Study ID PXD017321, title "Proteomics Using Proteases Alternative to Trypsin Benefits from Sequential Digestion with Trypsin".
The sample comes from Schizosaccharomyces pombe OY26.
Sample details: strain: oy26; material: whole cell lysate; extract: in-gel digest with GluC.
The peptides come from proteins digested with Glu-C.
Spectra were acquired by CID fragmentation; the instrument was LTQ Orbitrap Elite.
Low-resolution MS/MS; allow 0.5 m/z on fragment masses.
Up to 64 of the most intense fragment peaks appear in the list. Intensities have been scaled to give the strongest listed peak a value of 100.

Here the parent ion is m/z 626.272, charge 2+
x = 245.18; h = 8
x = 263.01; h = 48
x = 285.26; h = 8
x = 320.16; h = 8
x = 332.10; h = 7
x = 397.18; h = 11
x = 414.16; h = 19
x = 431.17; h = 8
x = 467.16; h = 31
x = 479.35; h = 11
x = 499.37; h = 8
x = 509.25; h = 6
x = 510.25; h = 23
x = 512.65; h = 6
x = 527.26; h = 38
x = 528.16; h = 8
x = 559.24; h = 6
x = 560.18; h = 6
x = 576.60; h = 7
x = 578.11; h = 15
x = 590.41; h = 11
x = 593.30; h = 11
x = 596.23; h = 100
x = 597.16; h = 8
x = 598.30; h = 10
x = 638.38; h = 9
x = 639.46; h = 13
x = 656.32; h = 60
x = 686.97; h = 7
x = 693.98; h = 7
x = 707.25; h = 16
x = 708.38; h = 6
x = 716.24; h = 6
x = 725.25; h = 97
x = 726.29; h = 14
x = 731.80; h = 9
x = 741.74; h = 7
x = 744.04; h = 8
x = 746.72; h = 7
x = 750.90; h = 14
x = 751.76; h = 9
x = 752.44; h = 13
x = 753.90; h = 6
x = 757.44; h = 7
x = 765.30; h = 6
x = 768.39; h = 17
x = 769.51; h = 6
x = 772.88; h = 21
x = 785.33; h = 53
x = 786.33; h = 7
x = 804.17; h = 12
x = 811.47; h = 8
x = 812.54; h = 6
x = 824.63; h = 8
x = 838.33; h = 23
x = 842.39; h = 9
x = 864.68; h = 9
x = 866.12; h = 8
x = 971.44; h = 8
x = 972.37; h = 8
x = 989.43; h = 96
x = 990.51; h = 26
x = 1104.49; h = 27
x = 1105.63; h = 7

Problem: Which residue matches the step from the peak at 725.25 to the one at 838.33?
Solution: The distance between the peaks is 113.08, which fits the residue mass of leucine or isoleucine (L/I), 113.08.

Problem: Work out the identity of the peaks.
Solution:
- y5+, 596.23
- y6+, 725.25
- b9+, 989.43
- b6+, 656.32
- b7+, 785.33
- y2+, 263.01
- b5+, 527.26
- y4+, 467.16
- b10+, 1104.49
- b9+ isotope, 990.51
- b5-NH3+, 510.25
- y7+, 838.33
- b4+, 414.16
- b7-NH3+, 768.39
- y6-H2O+, 707.25
- y6+ isotope, 726.29
- b4-NH3+, 397.18
- b6-H2O+, 638.38
- b8+, 842.39
- b3+, 285.26
- y5+ isotope, 597.16
- b9-NH3+, 972.37
- y2-H2O+, 245.18
- b5+ isotope, 528.16
- b9-H2O+, 971.44
- b10+ isotope, 1105.63
- a7+, 757.44
- b7+ isotope, 786.33
- b5-H2O+, 509.25
- b7-NH3+ isotope, 769.51
- y6-H2O+ isotope, 708.38

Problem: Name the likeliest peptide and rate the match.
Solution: LGNEIEEGFDE
Estimated confidence: 0.99
Lower-ranked matches: none close

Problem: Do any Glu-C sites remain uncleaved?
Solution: 3, namely after E4, E6 and E7.